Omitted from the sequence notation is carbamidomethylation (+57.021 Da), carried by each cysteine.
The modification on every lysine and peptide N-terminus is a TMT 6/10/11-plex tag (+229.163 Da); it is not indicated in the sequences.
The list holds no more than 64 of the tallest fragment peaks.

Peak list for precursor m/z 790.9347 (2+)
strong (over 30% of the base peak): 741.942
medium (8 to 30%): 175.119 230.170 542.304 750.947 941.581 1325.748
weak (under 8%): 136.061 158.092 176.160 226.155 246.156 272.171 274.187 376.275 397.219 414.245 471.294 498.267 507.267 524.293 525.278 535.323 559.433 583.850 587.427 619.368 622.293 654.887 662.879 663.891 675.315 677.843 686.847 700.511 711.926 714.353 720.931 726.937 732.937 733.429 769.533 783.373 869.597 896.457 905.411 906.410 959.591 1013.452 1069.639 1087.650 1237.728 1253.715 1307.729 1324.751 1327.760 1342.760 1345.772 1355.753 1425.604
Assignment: KLS[Phospho]GDQPAAR [99%]
PTMs: phosphorylation on S3
Calculated mass: 1579.8489 Da
Precursor error: +3.8 ppm
Explained intensity: 64%
Protein: Treacle protein (TCOF1, Q13428)
Protein positions: 1348-1357
Species: Homo sapiens
Measured neutral mass: 1579.855 Da
Order taken from the database: G4-D5, P7-A8
What each peak is:
175.12,y1
246.16,y2
414.25,y4
542.30,y5
714.35,y7
587.43,b1
700.51,b2
158.09,y1-NH3
397.22,y4-NH3
525.28,y5-NH3
783.37,y8-H3PO4
896.46,y9-H3PO4
769.53,b3-H3PO4
941.58,b5-H3PO4
471.29,b5-H3PO4 2+
1069.64,b6-H3PO4
535.32,b6-H3PO4 2+
583.85,b7-H3PO4 2+
1237.73,b8-H3PO4
619.37,b8-H3PO4 2+
654.89,b9-H3PO4 2+
559.43,a1
741.94,precursor-H3PO4 2+
230.17,intact tag

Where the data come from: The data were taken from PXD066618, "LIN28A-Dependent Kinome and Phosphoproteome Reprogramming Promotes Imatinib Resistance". The sample analysed here came from Homo sapiens. SP3 cleanup, LysC/trypsin digestion, TMT-11plex labelling with pervanadate-treated pTyr booster channel; SH2-superbinder pTyr enrichment then Ti4+-IMAC pSer/pThr enrichment; high-pH reversed-phase fractionation; nanoLC C18 on a Q Exactive Plus in DDA mode. Sample conditions: material: cells; medium: IMDM with GlutaMAX and 10% fetal bovine serum; extract: pSer/pThr phosphopeptides (Ti4+-IMAC). The proteins underwent trypsin digestion. Peptides were fragmented with HCD and the spectra were recorded on Q Exactive Plus.